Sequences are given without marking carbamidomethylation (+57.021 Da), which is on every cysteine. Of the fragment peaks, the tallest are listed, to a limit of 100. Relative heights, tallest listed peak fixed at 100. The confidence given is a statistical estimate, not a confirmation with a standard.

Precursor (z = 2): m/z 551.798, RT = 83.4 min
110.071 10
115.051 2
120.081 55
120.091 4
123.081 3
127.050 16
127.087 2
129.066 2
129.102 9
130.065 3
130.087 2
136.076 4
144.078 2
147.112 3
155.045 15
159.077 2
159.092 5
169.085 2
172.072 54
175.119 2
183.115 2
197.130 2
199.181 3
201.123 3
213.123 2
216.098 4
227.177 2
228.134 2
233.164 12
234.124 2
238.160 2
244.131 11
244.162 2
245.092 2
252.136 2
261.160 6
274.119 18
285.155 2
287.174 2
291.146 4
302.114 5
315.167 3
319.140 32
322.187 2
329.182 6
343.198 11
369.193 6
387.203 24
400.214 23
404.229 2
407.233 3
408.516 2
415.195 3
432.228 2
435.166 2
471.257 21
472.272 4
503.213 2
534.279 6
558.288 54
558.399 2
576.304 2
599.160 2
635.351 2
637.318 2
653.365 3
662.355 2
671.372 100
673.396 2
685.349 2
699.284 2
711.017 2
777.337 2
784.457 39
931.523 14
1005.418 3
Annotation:
  120.081 immonium F
  129.066 int AG
  129.102 y1-H2O
  130.087 y1-NH3
  144.078 a2
  147.112 y1
  155.045 b2-NH3
  159.077 int SA
  172.072 b2
  183.115 int LS-H2O
  199.181 int IL-CO
  201.123 int LS
  216.098 int SAG
  227.177 int IL
  228.134 int AGV
  233.164 int FI-CO
  244.131 y2
  261.160 int FI
  291.146 a3
  302.114 b3-NH3
  315.167 int SAGV
  319.140 b3
  329.182 int LSAG
  343.198 y3
  400.214 y4
  404.229 a4
  415.195 b4-NH3
  432.228 b4
  471.257 y5
  558.288 y6
  653.365 y7-H2O
  671.372 y7
  784.457 y8
  931.523 y9
Peptide matches:
#1 GNFILSAGVD(-18.01)K, probability 0.90
Modified residues: dehydration on D10
Chemical formula: C50H79N13O15
Intensity explained: 76%
Cleavages seen: 9 of 10
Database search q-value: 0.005
From protein: F-box-like/WD repeat-containing protein TBL1XR1 (Tbl1xr1, Q8BHJ5)
Observed mass: 1101.581 Da
Residues whose order the peaks leave open: G1-N2

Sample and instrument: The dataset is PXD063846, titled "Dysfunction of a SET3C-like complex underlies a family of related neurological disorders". The biological source of the sample is Mus musculus. Sample conditions: strain: Flp-In T-REx 293; material: cells; genotype: TBLR1 knockout; treatment: bait: wild-type TBLR1-mCherry. Protease for the digest: trypsin. MS2 fragmentation method: HCD.